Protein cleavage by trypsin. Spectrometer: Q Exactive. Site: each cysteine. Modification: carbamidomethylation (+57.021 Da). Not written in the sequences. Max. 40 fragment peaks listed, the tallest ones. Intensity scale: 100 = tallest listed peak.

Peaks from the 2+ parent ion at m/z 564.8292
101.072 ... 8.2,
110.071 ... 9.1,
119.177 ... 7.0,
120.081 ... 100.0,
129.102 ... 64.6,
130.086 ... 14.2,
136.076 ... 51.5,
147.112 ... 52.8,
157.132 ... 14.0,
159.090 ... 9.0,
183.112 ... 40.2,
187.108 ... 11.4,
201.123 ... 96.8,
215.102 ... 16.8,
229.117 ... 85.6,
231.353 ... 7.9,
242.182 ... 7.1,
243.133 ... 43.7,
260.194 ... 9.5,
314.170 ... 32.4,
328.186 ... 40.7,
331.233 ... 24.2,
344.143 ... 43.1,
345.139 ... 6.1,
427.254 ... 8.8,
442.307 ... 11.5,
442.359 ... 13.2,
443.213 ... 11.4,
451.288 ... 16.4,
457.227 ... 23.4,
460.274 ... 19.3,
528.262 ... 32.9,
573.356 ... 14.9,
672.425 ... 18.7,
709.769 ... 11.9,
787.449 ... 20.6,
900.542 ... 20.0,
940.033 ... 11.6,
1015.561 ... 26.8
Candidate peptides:
* IDIDVLEALK (0.99)
PTMs: none | Formula: C51H89N11O17 | Backbone bonds with an ion: 9 of 9 | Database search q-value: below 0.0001 | Neutral mass: 1127.644 Da | Order not shown by the fragments: none
Fragment annotation:
101.072 ... 8.2 <unknown>,
110.071 ... 9.1 <unknown>,
119.177 ... 7.0 <unknown>,
120.081 ... 100.0 <unknown>,
129.102 ... 64.6 <y1-H2O>,
130.086 ... 14.2 <y1-NH3>,
136.076 ... 51.5 <unknown>,
147.112 ... 52.8 <y1>,
157.132 ... 14.0 <unknown>,
159.090 ... 9.0 <unknown>,
183.112 ... 40.2 <unknown>,
187.108 ... 11.4 <DV-CO internal>,
201.123 ... 96.8 <a2>,
215.102 ... 16.8 <DV internal>,
229.117 ... 85.6 <b2>,
231.353 ... 7.9 <unknown>,
242.182 ... 7.1 <unknown>,
243.133 ... 43.7 <LE internal>,
260.194 ... 9.5 <y2>,
314.170 ... 32.4 <LEA internal>,
328.186 ... 40.7 <IDV internal>,
331.233 ... 24.2 <y3>,
344.143 ... 43.1 <DID internal>,
345.139 ... 6.1 <unknown>,
427.254 ... 8.8 <LEAL internal>,
442.307 ... 11.5 <unknown>,
442.359 ... 13.2 <unknown>,
443.213 ... 11.4 <DIDV internal>,
451.288 ... 16.4 <unknown>,
457.227 ... 23.4 <b4>,
460.274 ... 19.3 <y4>,
528.262 ... 32.9 <unknown>,
573.356 ... 14.9 <y5>,
672.425 ... 18.7 <y6>,
709.769 ... 11.9 <unknown>,
787.449 ... 20.6 <y7>,
900.542 ... 20.0 <y8>,
940.033 ... 11.6 <unknown>,
1015.561 ... 26.8 <y9>